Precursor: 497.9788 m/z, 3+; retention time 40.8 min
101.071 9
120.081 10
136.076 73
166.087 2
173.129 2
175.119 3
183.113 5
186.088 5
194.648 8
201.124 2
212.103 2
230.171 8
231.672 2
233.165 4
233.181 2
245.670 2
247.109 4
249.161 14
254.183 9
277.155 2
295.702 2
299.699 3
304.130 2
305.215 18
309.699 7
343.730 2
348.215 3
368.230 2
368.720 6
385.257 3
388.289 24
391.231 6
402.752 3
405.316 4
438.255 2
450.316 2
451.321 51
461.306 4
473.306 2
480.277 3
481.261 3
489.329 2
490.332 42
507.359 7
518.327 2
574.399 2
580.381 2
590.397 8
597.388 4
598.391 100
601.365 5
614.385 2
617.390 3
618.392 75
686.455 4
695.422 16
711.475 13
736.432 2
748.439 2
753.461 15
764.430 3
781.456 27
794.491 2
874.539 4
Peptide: K[TMTpro]GQYIFK[TMTpro] - 0.45; else [TMTpro]-KGQYIFK[TMTpro] - 0.20; else something else - 0.35
Neutral mass: 1490.915 Da
Fragment annotation for the leading candidate: 451.321 y1 | 598.391 y2 | 299.699 y2^2 | 711.475 y3 | 874.539 y4 | 490.332 b2 | 245.670 b2^2 | 618.392 b3 | 309.699 b3^2 | 781.456 b4 | 391.231 b4^2 | 580.381 y2-H2O | 473.306 b2-NH3 | 601.365 b3-NH3 | 764.430 b4-NH3 | 405.316 a1 | 590.397 a3 | 753.461 a4 | 186.088 internal GQ | 249.161 internal YI-CO | 277.155 internal YI | 101.071 immonium Q | 120.081 immonium F | 136.076 immonium Y | 305.215 tag ion

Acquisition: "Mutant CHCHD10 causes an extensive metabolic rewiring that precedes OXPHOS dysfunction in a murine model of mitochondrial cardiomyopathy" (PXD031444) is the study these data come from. Origin (species): Mus musculus. Sample details: material: heart. Digest: trypsin. Setup: Orbitrap Fusion Lumos, HCD.